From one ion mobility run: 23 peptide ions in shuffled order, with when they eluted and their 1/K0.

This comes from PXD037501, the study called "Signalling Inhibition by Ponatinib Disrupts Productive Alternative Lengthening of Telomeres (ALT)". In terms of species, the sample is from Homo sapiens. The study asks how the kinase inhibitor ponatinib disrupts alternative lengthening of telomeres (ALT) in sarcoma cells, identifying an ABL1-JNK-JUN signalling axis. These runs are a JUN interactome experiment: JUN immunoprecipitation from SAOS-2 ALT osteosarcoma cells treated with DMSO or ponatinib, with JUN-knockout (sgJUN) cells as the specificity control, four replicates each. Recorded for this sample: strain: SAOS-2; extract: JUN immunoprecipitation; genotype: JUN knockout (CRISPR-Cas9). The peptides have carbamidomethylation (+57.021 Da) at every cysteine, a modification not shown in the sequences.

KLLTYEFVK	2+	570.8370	38.9	0.865
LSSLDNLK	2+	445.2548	26.2	0.750
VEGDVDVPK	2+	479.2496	20.1	0.774
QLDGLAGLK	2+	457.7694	37.2	0.783
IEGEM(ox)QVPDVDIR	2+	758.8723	42.0	0.938
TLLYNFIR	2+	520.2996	69.6	0.844
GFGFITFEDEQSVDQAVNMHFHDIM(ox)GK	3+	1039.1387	78.5	1.050
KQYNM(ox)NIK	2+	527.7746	13.7	0.814
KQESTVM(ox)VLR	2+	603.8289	14.3	0.886
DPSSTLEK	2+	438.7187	13.2	0.750
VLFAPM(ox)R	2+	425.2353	27.6	0.745
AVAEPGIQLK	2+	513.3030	31.4	0.806
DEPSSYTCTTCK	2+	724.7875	15.9	0.901
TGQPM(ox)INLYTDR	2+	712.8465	36.7	0.931
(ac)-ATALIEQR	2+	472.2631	34.7	0.786
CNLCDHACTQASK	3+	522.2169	11.9	0.762
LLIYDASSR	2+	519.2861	32.5	0.821
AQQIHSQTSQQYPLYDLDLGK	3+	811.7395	54.6	0.904
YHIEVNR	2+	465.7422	14.5	0.767
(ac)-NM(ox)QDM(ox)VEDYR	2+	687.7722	22.2	0.883
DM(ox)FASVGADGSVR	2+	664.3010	32.0	0.900
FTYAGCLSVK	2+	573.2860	39.3	0.847
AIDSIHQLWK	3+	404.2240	40.6	0.713